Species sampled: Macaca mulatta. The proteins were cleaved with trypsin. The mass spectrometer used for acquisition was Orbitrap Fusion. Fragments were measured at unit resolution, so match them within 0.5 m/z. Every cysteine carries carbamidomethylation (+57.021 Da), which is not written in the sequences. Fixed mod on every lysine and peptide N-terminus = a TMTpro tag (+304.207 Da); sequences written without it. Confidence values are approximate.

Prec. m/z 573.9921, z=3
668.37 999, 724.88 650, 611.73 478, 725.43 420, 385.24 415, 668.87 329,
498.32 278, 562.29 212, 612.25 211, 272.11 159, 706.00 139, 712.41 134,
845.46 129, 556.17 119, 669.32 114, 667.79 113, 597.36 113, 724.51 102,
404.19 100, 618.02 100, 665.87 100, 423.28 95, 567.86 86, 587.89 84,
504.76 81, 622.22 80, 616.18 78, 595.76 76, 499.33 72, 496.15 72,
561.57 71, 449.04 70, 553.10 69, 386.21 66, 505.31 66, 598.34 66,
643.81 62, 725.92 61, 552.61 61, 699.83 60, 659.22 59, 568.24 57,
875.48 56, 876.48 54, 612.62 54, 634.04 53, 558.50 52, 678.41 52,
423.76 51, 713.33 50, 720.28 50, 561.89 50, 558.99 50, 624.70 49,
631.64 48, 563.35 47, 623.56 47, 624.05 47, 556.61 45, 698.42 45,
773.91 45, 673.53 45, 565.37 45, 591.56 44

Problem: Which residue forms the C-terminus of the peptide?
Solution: Residue: arginine (R).

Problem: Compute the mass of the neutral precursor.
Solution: Mass (neutral) 1718.954 Da, computed as (m/z − 1.00728) × 3.

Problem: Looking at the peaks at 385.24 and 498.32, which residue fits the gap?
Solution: Gap 113.08: leucine or isoleucine (L/I), residue mass 113.08.

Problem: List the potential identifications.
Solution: VPSEGAYDVILPR
How sure: near certain

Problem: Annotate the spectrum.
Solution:
* 272.11 = y2
* 385.24 = y3
* 498.32 = y4
* 597.36 = y5
* 712.41 = y6
* 875.48 = y7
* 404.19 = b1
* 845.46 = b6
* 423.28 = b6^2
* 504.76 = b7^2
* 562.29 = b8^2
* 611.73 = b9^2
* 668.37 = b10^2
* 724.88 = b11^2
* 386.21 = y3+i
* 499.33 = y4+i
* 713.33 = y6+i

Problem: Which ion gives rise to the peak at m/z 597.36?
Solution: That peak, m/z 597.36, is y5: the last 5 residues (VILPR), charge 1+.